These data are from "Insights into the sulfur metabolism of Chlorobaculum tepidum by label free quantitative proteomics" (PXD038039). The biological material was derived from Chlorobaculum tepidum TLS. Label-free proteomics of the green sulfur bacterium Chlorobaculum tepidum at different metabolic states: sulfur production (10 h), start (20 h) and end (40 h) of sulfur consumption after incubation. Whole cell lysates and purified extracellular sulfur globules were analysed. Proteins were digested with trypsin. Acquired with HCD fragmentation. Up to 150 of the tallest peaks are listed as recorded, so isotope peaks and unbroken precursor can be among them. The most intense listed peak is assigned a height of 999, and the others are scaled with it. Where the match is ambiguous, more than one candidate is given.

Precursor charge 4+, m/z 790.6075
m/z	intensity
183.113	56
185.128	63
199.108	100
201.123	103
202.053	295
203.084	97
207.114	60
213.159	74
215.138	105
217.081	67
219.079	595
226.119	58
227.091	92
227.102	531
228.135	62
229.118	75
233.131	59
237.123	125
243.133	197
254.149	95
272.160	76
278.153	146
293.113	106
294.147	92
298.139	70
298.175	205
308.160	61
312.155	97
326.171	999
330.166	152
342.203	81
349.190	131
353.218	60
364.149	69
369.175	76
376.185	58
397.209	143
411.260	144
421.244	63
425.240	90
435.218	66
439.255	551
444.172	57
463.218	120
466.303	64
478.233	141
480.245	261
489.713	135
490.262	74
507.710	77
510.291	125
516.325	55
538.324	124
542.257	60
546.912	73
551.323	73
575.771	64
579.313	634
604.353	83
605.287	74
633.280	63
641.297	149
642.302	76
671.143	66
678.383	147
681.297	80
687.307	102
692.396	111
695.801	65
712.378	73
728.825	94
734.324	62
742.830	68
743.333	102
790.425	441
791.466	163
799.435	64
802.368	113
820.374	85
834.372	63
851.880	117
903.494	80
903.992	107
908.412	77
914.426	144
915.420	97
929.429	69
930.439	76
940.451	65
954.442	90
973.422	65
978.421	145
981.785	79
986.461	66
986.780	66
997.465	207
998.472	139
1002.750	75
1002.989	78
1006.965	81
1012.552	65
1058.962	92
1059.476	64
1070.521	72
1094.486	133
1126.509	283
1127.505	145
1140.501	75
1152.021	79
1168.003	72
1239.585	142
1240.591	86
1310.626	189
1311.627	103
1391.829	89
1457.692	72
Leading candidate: AM(ox)LESIGYHEVGM(ox)DHFAIEGDALYEAMK (good)
Chemical formula: C138H207N33O46S3 | Error: -0.8 ppm | Bonds covered: 13 of 27 | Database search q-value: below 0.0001 | Protein's organism: Chlorobaculum tepidum | Residues the ladder does not order: A1-M2, L3-E10, V11-H15, A22-L23, M27-K28
Peak identities: 219.079 b2+, 1126.509 y10+, 997.465 y9+, 1310.626 y12+, 641.297 y5+, 278.153 y2+, 1127.505 y10+ M+1, 397.209 b4-CH4SO+, 1239.585 y11+, 478.233 y4+, 998.472 y9+ M+1, 349.190 y3+, 1311.627 y12+ M+1, 1240.591 y11+ M+1, 1006.965 y18++, 642.302 y5+ M+1, 1168.003 b21++, 1457.692 y13+, 940.451 y8+